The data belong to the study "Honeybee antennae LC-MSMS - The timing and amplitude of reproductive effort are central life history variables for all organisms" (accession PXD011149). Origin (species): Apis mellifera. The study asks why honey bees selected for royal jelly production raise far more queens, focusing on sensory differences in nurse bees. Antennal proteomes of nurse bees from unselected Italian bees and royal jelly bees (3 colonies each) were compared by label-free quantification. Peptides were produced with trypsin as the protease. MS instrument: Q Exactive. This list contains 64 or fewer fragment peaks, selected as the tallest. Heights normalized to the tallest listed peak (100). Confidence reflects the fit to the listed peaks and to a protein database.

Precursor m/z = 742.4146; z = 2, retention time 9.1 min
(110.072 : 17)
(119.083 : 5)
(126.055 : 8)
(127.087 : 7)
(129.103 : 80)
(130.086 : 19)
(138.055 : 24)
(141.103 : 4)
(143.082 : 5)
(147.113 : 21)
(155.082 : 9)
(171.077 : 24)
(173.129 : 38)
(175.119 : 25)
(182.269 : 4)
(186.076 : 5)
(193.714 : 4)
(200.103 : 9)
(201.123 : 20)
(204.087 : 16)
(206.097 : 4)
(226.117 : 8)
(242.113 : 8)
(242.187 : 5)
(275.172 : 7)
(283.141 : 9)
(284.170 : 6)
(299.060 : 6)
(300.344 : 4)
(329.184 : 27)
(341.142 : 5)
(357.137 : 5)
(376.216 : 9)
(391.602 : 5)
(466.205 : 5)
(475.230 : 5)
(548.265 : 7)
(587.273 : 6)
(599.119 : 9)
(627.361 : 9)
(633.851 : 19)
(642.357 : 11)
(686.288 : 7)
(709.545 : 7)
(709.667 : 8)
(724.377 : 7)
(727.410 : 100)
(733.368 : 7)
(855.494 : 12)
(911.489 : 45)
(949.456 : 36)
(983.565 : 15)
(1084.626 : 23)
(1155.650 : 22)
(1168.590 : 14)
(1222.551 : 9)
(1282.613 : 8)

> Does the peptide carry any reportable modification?
No, there is none to report.

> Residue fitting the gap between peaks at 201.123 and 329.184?
The gap amounts to 128.061; the matching residue is glutamine (Q) at residue mass 128.059.

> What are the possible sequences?
TVQATGAKPLNQGAK
Match confidence: firm, 99%

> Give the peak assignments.
129.103 -> y1-H2O | 130.086 -> y1-NH3 | 147.113 -> y1 | 173.129 -> a2 | 201.123 -> b2 | 275.172 -> y3 | 329.184 -> b3 | 633.851 -> b13^2 | 642.357 -> y13^2 | 727.410 -> y7 | 983.565 -> y10 | 1155.650 -> y12